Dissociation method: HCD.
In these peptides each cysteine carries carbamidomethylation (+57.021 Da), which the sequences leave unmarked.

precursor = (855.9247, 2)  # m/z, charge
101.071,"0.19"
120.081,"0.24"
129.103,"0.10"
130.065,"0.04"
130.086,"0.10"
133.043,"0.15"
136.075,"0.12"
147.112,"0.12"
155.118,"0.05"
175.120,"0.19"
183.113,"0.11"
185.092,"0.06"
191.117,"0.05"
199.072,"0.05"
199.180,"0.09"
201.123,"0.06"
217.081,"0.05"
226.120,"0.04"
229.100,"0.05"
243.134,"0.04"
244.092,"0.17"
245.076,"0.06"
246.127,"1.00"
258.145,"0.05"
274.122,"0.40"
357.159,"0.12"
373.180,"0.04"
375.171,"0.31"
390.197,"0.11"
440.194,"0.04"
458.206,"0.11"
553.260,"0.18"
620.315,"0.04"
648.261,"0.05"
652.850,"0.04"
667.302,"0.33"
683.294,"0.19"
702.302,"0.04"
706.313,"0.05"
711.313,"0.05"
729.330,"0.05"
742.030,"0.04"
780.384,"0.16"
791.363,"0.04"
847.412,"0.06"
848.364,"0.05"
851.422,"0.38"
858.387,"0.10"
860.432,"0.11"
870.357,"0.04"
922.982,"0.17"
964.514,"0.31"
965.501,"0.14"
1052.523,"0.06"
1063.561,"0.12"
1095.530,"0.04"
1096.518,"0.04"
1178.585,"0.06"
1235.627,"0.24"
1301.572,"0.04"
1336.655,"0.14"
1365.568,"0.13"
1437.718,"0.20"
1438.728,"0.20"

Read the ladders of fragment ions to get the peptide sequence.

The neutral mass calculated from the precursor m/z 855.9247 and charge 2+ is 1709.835 Da.

y series, read from the C-terminus, starting from water plus a proton (19.018):
y1 147.112: +128.094 = K
y3 390.197: +243.085 = a gap, perhaps D + Q, or E + N, or G + W
y4 553.260: +163.063 = Y
y5 667.302: +114.042 = N
y6 780.384: +113.082 = L/I
y7 851.422: +71.038 = A
y8 964.514: +113.092 = L/I
y(n) 1235.627: +271.113 = a gap, perhaps D + R
y(n) 1336.655: +101.028 = T
y(n) 1437.718: +101.063 = T
What remains between the final y ion and the whole peptide (MH+)? 273.12 = a gap, perhaps C(+57.02) + L/I, or S + W

b series read N-terminus first; origin at a proton (1.007):
b2 274.122: +273.115 = a gap, perhaps C(+57.02) + L/I, or S + W
b3 375.171: +101.049 = T
b(n) 648.261: +273.090 = a stretch that the mass alone does not identify
b(n) 860.432: +212.171 = a gap, perhaps L/I + V

The complement of y 1235.627 lies 172.04 from b 648.261: a gap, perhaps D + G
The complement of y 964.514 lies 99.07 from b 648.261: V

Putting the steps together: [273.115]TT[172.04]VLALNY[243.085]K. This is not a full sequence. L = Leu or Ile.

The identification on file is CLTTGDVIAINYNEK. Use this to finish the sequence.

273.115: C[+57.0215]L, 273.115 by calculation
172.04: GD, 172.048 by calculation
243.085: NE, 243.086 by calculation
Whole peptide: calculated 1709.829 Da, measured 1709.835.

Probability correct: 99%
Annotation: 129.103: y1-H2O, 130.086: y1-NH3, 133.043: a1, 136.075: Y immonium, 147.112: y1, 244.092: int(NE), 246.127: a2, 258.145: y2-H2O, 274.122: b2, 357.159: b3-H2O, 375.171: b3, 390.197: y3, 458.206: b4-H2O, 553.260: y4, 648.261: b6, 667.302: y5, 729.330: b7-H2O, 780.384: y6, 847.412: prec-NH3^2+, 851.422: y7, 860.432: b8, 964.514: y8, 1063.561: y9, 1178.585: y10, 1235.627: y11, 1336.655: y12, 1437.718: y13, 1438.728: y13 M+1